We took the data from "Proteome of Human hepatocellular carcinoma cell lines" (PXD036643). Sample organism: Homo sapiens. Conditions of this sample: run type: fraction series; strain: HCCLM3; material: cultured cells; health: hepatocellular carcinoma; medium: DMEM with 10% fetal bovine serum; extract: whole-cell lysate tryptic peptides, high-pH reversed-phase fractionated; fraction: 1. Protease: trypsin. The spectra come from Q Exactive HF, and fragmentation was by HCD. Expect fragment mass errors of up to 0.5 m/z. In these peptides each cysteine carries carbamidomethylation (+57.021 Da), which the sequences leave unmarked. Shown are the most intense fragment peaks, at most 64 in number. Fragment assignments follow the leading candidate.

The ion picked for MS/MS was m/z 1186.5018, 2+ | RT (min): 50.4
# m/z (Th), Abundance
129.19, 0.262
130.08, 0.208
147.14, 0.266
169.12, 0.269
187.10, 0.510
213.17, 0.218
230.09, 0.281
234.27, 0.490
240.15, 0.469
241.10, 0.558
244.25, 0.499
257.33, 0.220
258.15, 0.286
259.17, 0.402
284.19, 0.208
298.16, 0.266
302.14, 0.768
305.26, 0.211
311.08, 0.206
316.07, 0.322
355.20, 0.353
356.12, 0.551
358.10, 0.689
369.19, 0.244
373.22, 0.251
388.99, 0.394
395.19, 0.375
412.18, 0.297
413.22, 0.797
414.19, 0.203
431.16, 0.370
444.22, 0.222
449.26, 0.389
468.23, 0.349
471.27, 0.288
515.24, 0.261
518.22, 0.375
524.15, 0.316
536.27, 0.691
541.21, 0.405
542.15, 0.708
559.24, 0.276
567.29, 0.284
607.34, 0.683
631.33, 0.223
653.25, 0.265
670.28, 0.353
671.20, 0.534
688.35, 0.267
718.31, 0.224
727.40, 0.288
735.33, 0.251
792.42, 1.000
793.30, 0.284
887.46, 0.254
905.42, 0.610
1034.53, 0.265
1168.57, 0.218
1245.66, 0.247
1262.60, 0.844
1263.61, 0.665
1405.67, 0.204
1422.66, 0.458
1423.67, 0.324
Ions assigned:
| m/z | ion |
|---|---|
| 147.14 | y1 +K |
| 234.27 | y2 +S |
| 305.26 | y3 +A |
| 449.26 | y5 +GS |
| 536.27 | y6 +S |
| 607.34 | y7 +A |
| 735.33 | y8 +Q |
| 792.42 | y9 +G |
| 905.42 | y10 +L |
| 1034.53 | y11 +E |
| 1262.60 | y13 +PM |
| 1422.66 | y14 +C |
| 258.15 | b2 +QE |
| 373.22 | b3 +D |
| 559.24 | b5 +GE |
| 688.35 | b6 +E |
| 129.19 | y1-H2O |
| 718.31 | y8-NH3 |
| 887.46 | y10-H2O |
| 1245.66 | y13-NH3 |
| 1405.67 | y14-NH3 |
| 240.15 | b2-H2O |
| 241.10 | b2-NH3 |
| 355.20 | b3-H2O |
| 356.12 | b3-NH3 |
| 412.18 | b4-H2O |
| 413.22 | b4-NH3 |
| 541.21 | b5-H2O |
| 542.15 | b5-NH3 |
| 670.28 | b6-H2O |
| 671.20 | b6-NH3 |
| 230.09 | a2 |
| 414.19 | b4-NH3 isotope |
| 793.30 | y9 isotope |
| 1263.61 | y13 isotope |
| 1423.67 | y14 isotope |
Hits:
1. QEDGEEYVCPMELGQASGSASK: confident, 99%
Modified residues: only the fixed ones
Formula: C96H150N26O40S2
Calculated monoisotopic mass: 2370.9944 Da
Explained intensity: 62%
Bonds covered: 16 of 21
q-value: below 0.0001
From protein: Liprin-beta-1 (PPFIBP1, Q86W92)
Protein positions: 918-939
Protein's organism: Homo sapiens
Order not shown by the fragments: Q1-E2, G4-E5, Y7-V8, P10-M11, G18-S19